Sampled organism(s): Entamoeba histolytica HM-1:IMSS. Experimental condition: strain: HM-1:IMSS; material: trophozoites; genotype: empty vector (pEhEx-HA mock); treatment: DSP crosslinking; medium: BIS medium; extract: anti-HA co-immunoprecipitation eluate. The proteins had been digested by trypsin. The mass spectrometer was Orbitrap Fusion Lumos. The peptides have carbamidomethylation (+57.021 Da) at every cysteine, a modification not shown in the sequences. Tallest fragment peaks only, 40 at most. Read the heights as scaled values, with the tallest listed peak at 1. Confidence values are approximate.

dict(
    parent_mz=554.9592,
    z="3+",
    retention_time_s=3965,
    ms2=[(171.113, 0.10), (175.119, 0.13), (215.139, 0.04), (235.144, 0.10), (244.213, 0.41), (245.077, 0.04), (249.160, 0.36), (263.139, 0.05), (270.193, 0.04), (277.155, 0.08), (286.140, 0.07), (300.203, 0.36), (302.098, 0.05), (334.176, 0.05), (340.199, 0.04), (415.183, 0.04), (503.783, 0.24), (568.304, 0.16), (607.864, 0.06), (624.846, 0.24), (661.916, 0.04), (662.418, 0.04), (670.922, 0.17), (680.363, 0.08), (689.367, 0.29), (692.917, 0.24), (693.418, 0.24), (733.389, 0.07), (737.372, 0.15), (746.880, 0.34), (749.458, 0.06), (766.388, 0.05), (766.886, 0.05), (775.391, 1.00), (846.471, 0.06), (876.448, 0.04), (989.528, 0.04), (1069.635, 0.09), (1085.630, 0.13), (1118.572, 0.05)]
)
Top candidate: LGDEIEIRPGFNFR
Est. probability: 99%
Alternatives: none found
Precursor mass error: +1.9 ppm; Intensity explained: 54%; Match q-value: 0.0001; From protein: protein-synthesizing GTPase (EHI_132880, C4MAU7); Residues: 294-307; Organism: Entamoeba histolytica; Precursor neutral mass: 1661.856 Da; Order not fixed by the main ion series: I7-R8, P9-F13
Peaks accounted for: 175.119 y1; 737.372 y6; 503.783 y8^2; 568.304 y9^2; 624.846 y10^2; 689.367 y11^2; 746.880 y12^2; 775.391 y13^2; 171.113 b2; 286.140 b3; 415.183 b4; 876.448 y7-17; 989.528 y8-17; 1118.572 y9-17; 680.363 y11-18^2; 766.388 y13-18^2; 766.886 y13-17^2; 245.077 int DE; 270.193 int IR; 302.098 int GDE